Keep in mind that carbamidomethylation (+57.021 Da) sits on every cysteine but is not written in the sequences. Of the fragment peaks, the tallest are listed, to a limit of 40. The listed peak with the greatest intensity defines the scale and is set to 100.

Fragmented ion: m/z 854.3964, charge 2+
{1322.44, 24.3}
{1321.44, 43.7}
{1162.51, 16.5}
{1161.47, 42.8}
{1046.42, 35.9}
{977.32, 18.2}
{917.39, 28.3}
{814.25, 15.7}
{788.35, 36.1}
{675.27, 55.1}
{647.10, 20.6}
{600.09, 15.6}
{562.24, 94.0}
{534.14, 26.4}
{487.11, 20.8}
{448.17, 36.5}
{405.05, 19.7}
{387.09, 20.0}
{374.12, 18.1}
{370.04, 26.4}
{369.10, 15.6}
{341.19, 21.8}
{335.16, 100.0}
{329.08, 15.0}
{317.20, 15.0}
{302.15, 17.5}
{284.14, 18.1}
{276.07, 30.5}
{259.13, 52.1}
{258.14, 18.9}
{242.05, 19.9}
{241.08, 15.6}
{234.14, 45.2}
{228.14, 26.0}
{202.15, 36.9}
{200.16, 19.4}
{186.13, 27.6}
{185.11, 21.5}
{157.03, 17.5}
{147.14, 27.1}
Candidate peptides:
* SNGQCDEELINITSK: very high
Calculated monoisotopic mass: 1706.7781 Da | Error: +0.1 ppm | Share of listed intensity explained: 69% | Bonds covered: 13 of 14
Assignments:
- y1, 147.14
- b2-NH3, 185.11
- b2, 202.15
- y2, 234.14
- b3-H2O, 241.08
- b3-NH3, 242.05
- b3, 259.13
- y3-H2O, 317.20
- y3, 335.16
- b4-H2O, 369.10
- b4-NH3, 370.04
- b4, 387.09
- y4, 448.17
- y5, 562.24
- y6, 675.27
- y7, 788.35
- y8, 917.39
- y9, 1046.42
- y10, 1161.47
- y10 isotope, 1162.51
- y11, 1321.44
- y11 isotope, 1322.44

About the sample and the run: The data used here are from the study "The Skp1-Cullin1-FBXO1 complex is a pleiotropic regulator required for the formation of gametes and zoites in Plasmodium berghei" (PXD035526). The biological source of the sample is Plasmodium berghei anka. Low-resolution MS/MS; allow 0.5 m/z on fragment masses.